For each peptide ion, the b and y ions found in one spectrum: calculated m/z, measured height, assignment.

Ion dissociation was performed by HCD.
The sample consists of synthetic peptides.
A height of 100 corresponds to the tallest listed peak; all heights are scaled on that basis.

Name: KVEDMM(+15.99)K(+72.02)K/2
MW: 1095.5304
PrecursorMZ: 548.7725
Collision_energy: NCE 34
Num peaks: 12
147.11 39 y1
228.17 19 b2
347.23 47 y2
357.21 10 b3
472.24 16 b4
494.26 11 y3
625.30 38 y4
740.33 29 y5
750.32 9 b6
869.37 100 y6
950.43 15 b7
968.44 76 y7

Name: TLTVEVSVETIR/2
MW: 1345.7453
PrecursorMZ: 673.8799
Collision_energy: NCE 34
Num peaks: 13
175.12 40 y1
215.14 42 b2
288.20 7 y2
316.19 17 b3
389.25 10 y3
518.29 13 y4
544.30 3 b5
617.36 13 y5
704.39 62 y6
803.46 60 y7
932.50 100 y8
1031.57 47 y9
1132.62 69 y10

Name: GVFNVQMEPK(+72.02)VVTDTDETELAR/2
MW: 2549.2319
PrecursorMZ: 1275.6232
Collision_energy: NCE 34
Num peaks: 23
157.10 2 b2
175.12 11 y1
246.16 3 y2
304.17 7 b3
359.24 8 y3
418.21 13 b4
488.28 3 y4
517.28 13 b5
589.33 9 y5
645.34 4 b6
718.37 21 y6
776.38 5 b7
823.42 4 y14^2+
833.40 5 y7
934.45 36 y8
1049.47 11 y9
1150.52 28 y10
1249.59 36 y11
1348.66 19 y12
1548.78 5 y13
1645.83 100 y14
1774.87 20 y15
1905.91 20 y16

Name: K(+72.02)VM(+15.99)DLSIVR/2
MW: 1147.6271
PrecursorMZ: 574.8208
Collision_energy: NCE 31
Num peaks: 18
175.12 100 y1
274.19 5 y2
300.19 32 b2
381.69 2 b6^2+
387.27 7 y3
425.23 7 y7^2+
438.23 1 b7^2+
447.23 7 b3
474.30 18 y4
487.76 1 b8^2+
562.25 10 b4
587.39 16 y5
675.34 1 b5
702.41 14 y6
762.37 4 b6
849.45 56 y7
948.52 14 y8
974.52 1 b8

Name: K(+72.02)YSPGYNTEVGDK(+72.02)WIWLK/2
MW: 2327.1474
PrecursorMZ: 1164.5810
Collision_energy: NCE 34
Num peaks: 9
147.11 51 y1
260.20 51 y2
364.19 58 b2
446.28 62 y3
451.22 100 b3
559.36 21 y4
745.44 18 y5
1117.60 31 y8
1216.67 19 y9

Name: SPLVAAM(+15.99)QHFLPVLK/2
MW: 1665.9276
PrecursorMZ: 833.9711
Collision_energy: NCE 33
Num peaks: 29
147.11 31 y1
185.09 36 b2
260.20 43 y2
298.18 100 b3
359.27 6 y3
397.24 28 b4
456.32 93 y4
468.28 17 b5
476.24 3 b9^2+
539.32 11 b6
549.77 6 b10^2+
569.40 21 y5
600.33 4 y10^2+
606.32 7 b11^2+
635.85 8 y11^2+
685.39 6 y12^2+
716.47 11 y6
790.46 4 y14^2+
814.41 4 b8
853.53 15 y7
951.47 9 b9
981.59 9 y8
1098.54 16 b10
1128.62 10 y9
1199.66 19 y10
1211.62 28 b11
1270.70 32 y11
1369.77 8 y12
1482.85 6 y13

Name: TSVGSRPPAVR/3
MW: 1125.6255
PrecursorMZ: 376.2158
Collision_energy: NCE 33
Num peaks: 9
175.12 100 y1
189.09 12 b2
270.17 20 y5^2+
391.74 4 y7^2+
420.25 75 y8^2+
442.28 7 y4
469.78 46 y9^2+
513.30 35 y10^2+
539.33 44 y5

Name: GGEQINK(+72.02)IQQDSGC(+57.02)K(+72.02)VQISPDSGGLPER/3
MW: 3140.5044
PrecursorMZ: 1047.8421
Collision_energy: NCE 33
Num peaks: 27
115.05 1 b2
175.12 15 y1
244.09 7 b3
304.16 1 y2
372.15 10 b4
401.21 31 y3
464.23 6 y9^2+
485.24 10 b5
507.75 4 y10^2+
514.30 3 y4
571.32 4 y5
599.28 2 b6
628.34 7 y6
715.37 37 y7
799.39 18 b7
830.40 7 y8
912.48 15 b8
927.45 66 y9
1014.49 100 y10
1040.54 3 b9
1127.57 38 y11
1168.60 4 b10
1255.63 35 y12
1283.62 2 b11
1354.70 14 y13
1427.68 2 b13
1554.81 3 y14